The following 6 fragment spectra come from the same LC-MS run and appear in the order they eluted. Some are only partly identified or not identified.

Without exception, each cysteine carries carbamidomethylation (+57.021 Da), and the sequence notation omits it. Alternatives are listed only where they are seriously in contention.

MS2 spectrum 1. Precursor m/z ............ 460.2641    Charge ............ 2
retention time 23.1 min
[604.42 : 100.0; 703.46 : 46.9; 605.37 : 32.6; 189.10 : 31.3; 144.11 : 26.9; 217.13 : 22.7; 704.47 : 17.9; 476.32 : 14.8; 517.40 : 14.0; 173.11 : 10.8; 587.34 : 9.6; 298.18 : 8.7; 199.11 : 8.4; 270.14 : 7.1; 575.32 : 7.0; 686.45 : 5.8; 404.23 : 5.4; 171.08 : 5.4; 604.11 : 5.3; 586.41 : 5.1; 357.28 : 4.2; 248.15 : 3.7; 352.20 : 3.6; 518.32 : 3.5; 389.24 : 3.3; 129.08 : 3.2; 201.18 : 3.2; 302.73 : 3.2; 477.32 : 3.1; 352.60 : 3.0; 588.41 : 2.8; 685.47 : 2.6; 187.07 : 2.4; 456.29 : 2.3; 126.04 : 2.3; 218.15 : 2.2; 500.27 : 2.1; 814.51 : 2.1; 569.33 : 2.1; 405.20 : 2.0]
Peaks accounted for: 604.42 y5, 703.46 y6, 605.37 y5 13C, 189.10 a2, 217.13 b2, 704.47 y6 13C, 517.40 y4, 587.34 y5-17, 298.18 b3-18, 199.11 b2-18, 686.45 y6-17, 404.23 y3, 586.41 y5-18, 248.15 y2, 352.20 y6^2, 518.32 y4 13C, 129.08 y1-18, 302.73 y5^2, 588.41 y5-17 13C, 685.47 y6-18, 500.27 y4-17, 405.20 y3 13C
Best candidate: DTVSLRTK [95%]

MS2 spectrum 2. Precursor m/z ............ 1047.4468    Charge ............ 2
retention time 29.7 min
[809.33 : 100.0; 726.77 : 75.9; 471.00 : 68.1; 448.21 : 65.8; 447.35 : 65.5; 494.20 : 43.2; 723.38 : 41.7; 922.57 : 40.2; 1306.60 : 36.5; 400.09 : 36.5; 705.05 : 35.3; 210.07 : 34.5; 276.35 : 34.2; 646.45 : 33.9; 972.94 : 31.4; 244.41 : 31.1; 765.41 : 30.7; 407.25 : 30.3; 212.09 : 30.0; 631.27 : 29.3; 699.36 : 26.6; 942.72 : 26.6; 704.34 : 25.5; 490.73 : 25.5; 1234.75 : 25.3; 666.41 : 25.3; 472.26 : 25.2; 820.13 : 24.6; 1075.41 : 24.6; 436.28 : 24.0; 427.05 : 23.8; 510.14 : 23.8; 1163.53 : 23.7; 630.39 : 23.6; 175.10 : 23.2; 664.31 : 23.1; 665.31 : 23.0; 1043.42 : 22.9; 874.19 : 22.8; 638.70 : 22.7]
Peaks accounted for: -
Best candidate: unknown

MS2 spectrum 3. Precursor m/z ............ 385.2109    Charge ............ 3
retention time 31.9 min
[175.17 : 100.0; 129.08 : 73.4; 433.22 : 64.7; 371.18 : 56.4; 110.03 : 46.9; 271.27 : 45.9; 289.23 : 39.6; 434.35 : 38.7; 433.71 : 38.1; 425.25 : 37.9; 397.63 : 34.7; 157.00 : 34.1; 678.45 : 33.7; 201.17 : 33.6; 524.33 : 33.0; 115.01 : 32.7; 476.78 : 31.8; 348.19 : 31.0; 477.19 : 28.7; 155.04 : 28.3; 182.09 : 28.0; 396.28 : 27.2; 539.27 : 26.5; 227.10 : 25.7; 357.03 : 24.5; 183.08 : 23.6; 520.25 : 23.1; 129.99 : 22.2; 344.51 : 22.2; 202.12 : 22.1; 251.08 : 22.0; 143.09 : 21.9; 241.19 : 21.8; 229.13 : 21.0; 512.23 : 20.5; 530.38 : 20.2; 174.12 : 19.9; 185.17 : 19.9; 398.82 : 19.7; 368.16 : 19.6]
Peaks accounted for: 175.17 y1, 433.22 y7^2 or b8^2, 110.03 imm H, 271.27 y2-18 or b3-18, 289.23 y2 or b3, 397.63 y6^2, 476.78 y8^2, 348.19 y5^2, 539.27 y4, 520.25 y9^2, 174.12 a2, 185.17 b2-17
Best candidate: NSSAVRLHNR [99%]

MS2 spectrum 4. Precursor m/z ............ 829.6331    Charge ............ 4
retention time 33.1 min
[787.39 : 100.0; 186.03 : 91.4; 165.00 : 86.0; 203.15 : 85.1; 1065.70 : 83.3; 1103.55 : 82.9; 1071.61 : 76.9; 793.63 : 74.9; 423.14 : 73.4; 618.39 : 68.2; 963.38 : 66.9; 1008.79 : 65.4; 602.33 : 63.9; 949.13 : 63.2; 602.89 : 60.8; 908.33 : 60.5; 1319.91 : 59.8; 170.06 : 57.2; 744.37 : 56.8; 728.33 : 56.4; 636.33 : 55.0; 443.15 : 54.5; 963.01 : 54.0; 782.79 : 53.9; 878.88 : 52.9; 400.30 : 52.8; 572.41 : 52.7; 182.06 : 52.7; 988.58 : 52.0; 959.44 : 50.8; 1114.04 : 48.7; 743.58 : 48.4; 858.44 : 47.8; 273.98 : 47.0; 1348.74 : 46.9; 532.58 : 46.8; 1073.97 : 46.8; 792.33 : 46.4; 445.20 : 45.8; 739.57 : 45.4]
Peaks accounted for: -
Best candidate: unidentified

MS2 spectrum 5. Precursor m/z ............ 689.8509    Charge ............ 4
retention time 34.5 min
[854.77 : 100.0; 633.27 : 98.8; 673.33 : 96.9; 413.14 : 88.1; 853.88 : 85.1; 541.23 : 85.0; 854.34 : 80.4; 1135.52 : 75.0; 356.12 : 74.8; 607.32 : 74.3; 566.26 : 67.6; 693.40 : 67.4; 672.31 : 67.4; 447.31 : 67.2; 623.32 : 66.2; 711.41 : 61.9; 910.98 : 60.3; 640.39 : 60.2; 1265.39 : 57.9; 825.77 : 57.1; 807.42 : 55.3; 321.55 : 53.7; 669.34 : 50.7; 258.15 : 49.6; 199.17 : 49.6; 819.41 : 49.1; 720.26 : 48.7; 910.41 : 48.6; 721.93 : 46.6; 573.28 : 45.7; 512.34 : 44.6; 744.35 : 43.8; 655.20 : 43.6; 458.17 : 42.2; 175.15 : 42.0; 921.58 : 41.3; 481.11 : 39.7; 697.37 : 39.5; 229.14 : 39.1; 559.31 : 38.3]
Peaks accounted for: 853.88 y14^2, 541.23 b5, 1135.52 y9, 711.41 b7, 640.39 b6, 825.77 y13^2, 819.41 y6, 720.26 y5, 910.41 y15^2
Best candidate: QIANNVAIIIGQQEEMNAVRECQK [90%]

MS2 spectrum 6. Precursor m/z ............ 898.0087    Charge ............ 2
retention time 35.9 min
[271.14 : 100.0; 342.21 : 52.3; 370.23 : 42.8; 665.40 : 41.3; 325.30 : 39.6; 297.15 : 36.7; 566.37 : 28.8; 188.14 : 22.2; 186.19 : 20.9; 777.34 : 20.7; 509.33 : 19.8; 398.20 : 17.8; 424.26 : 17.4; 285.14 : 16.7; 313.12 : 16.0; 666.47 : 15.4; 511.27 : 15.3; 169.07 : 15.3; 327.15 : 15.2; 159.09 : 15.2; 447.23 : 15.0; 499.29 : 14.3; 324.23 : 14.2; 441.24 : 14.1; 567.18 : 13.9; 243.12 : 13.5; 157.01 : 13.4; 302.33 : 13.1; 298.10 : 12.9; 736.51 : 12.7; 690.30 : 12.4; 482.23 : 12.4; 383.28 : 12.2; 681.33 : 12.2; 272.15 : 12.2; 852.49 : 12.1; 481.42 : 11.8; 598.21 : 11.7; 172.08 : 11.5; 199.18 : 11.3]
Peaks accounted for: -
Best candidate: no confident match

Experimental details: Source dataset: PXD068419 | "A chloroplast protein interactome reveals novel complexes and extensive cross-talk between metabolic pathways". Taxonomy: Chlamydomonas reinhardtii. Experimental condition: material: cells; genotype: expressing Venus-3xFLAG-tagged chloroplast protein; treatment: anti-FLAG affinity purification; medium: TP medium, air bubbling, 150 umol photons m-2 s-1 light; extract: FLAG pull-down eluate, in-gel tryptic digest. The digesting enzyme was trypsin. Measurements were performed with Orbitrap Fusion Lumos as the instrument. The fragment scans are low resolution (about ±0.5 m/z).